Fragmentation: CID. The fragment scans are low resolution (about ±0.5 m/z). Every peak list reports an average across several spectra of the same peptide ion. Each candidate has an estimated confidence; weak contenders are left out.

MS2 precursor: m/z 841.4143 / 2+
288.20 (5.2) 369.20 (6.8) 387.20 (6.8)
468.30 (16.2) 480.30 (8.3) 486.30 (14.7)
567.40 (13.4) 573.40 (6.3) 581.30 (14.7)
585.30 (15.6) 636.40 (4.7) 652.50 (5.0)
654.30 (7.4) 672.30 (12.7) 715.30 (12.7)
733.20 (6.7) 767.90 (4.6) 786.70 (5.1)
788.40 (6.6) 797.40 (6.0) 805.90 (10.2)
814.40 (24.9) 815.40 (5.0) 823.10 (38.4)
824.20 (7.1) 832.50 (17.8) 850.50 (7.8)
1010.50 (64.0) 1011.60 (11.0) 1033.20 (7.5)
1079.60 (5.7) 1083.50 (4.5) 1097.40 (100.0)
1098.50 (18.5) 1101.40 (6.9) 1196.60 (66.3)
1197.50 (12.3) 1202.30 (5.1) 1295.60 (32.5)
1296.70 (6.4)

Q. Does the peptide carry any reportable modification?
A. Yes. Mods: carbamidomethylation on C8.

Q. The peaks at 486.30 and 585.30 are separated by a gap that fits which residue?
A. Measured gap 99.00 versus residue mass 99.07: a match to valine (V).

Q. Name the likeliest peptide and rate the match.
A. SEAVVVSC(cam)PTATFASR (prob. 0.99)

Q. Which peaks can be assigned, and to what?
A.
b3	288.20
b4-H2O	369.20
b4	387.20
b5-H2O	468.30
y4	480.30
b5	486.30
b6-H2O	567.40
y5	581.30
b6	585.30
y6	652.50
b7-H2O	654.30
b7	672.30
b8-H2O	814.40
y8	850.50
y9	1010.50
y9 iso1	1011.60
y10-H2O	1079.60
b11-H2O	1083.50
y10	1097.40
y10 iso1	1098.50
b11	1101.40
y11	1196.60
y11 iso1	1197.50
y12	1295.60
y12 iso1	1296.70

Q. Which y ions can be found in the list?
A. y4, y5, y6, y8, y9, y10, y11 and y12.

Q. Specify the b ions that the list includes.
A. b3, b4, b5, b6, b7 and b11.

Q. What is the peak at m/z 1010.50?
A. m/z: 1010.50 | Ion: y9 | Description: the last 9 residues (CPTATFASR), charge 1+